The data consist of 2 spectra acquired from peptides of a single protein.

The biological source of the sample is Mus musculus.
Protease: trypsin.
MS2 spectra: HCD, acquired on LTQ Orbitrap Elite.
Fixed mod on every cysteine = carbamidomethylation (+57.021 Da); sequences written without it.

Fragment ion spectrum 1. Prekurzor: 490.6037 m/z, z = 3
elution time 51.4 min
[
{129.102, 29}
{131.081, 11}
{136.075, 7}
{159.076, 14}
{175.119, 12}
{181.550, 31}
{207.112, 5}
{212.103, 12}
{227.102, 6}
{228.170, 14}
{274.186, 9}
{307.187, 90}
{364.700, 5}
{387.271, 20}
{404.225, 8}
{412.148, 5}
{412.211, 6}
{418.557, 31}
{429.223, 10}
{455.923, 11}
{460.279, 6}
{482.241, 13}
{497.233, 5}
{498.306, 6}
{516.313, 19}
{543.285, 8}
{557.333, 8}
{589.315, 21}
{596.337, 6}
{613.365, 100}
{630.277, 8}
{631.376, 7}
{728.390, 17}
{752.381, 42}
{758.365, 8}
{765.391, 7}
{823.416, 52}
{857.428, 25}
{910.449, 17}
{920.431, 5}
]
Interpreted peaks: 175.119: y1, 274.186: y2, 387.271: y3, 516.313: y4, 613.365: y5, 307.187: y5++, 728.390: y6, 364.700: y6++, 228.170: b2, 557.333: b5, 857.428: b8, 429.223: b8++, 498.306: y4-H2O, 596.337: b6-H2O, 227.102: internal PE
Peptide: VKVTEGQDPELVR
Confidence: 0.99
Probable co-eluting peptide: ASAYEALEK/2 at m/z 491.25, with 159.076: b2, 460.279: y4, 589.315: y5, 752.381: y6, 823.416: y7, 910.449: y8

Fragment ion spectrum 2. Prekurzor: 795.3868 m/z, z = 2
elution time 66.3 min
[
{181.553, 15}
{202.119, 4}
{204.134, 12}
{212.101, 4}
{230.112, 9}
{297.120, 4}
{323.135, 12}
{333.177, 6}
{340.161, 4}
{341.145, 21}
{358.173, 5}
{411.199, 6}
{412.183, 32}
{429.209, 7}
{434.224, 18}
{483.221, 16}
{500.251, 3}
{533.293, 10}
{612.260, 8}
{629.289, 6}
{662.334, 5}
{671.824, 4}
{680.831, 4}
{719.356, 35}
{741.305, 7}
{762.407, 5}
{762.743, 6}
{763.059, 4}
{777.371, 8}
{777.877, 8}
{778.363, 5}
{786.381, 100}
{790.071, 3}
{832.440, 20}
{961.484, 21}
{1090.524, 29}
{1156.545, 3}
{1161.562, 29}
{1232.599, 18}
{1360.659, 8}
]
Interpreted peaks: 204.134: y2, 333.177: y3, 434.224: y4, 533.293: y5, 662.334: y6, 719.356: y7, 832.440: y8, 961.484: y9, 1090.524: y10, 1161.562: y11, 1232.599: y12, 1360.659: y13, 680.831: y13++, 230.112: b2, 358.173: b3, 429.209: b4, 500.251: b5, 629.289: b6, 1156.545: b11, 671.824: y13-H2O++, 212.101: b2-H2O, 340.161: b3-H2O, 341.145: b3-NH3, 411.199: b4-H2O, 412.183: b4-NH3, 483.221: b5-NH3, 612.260: b6-NH3, 741.305: b7-NH3, 202.119: a2, 786.381: prec-H2O++
Peptide: QTQAAEELGEVTEGK
Confidence: 0.99

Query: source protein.
Apolipoprotein B receptor (Apobr, Q8VBT6).

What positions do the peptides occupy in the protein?
QTQAAEELGEVTEGK (40-54), VKVTEGQDPELVR (446-458).

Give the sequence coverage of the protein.
Of 942 residues, they cover 28 (3%).